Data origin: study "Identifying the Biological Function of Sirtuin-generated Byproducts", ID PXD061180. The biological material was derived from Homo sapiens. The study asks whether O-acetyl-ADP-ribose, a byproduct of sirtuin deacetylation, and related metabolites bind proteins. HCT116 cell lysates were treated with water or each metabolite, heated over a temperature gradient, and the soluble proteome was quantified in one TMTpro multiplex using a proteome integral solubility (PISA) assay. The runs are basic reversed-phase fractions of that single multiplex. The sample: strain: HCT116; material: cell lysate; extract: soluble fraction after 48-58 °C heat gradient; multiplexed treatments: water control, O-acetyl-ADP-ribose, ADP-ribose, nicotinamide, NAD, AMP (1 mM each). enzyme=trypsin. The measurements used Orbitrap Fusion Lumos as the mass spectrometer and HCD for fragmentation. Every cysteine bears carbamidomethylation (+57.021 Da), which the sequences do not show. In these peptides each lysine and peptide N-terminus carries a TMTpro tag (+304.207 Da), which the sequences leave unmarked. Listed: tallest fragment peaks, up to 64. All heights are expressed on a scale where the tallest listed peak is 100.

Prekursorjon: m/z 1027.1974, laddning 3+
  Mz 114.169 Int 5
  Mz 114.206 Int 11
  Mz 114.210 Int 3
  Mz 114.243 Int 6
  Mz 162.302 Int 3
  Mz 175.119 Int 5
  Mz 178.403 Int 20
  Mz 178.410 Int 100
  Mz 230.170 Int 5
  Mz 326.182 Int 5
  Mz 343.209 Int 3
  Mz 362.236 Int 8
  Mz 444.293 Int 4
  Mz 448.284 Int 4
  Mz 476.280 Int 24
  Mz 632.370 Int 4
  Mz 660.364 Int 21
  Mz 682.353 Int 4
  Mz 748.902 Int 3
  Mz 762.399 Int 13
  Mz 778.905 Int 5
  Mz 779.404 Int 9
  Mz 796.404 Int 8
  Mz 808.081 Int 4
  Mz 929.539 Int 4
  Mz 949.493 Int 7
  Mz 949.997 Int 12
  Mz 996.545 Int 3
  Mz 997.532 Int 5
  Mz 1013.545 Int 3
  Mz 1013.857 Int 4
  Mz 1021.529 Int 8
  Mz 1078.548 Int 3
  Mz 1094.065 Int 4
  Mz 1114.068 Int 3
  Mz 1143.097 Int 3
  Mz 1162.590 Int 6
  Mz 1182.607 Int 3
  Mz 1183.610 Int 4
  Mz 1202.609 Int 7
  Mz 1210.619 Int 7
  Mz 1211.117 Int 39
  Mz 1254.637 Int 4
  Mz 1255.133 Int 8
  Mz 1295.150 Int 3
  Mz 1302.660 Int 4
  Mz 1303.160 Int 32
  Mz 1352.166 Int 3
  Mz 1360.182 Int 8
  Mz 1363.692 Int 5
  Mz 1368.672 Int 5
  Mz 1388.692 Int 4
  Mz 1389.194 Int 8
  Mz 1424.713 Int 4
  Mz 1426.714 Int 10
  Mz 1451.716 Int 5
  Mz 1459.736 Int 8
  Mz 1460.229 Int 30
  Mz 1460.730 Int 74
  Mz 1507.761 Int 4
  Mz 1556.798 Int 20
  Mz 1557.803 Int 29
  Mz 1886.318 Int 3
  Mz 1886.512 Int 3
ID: GNPSPPAAGEGQRPPPPLCVPGGGGGAPAR
Confidence: probable
Molecular formula: C126[13C]7H212N40[15N]2O40S
Theoretical neutral mass: 3078.5742 Da
Error: -1.3 ppm
Matched intensity: 36%
Bonds covered: 9 of 29
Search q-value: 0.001
Species: Homo sapiens
Precursor neutral mass: 3078.570 Da
Order not shown by the fragments: P3-S4, P5-A8, G9-E10, G11-R13, P14-V20, P21-A27, P28-A29
Marked peaks: 175.119 y1, 326.182 y3-NH3, 343.209 y3, 362.236 b1, 448.284 a2, 476.280 b2, 632.370 a4, 660.364 b4, 762.399 b13^2, 778.905 y17^2, 796.404 y10, 949.493 y20^2, 949.997 y20^2+i, 996.545 b8, 1021.529 p-NH3^3, 1182.607 b10, 1183.610 b10+i, 1210.619 y26^2, 1211.117 b22-NH3^2, 1302.660 y28^2, 1360.182 b27-H2O^2, 1556.798 y17, 1557.803 y17+i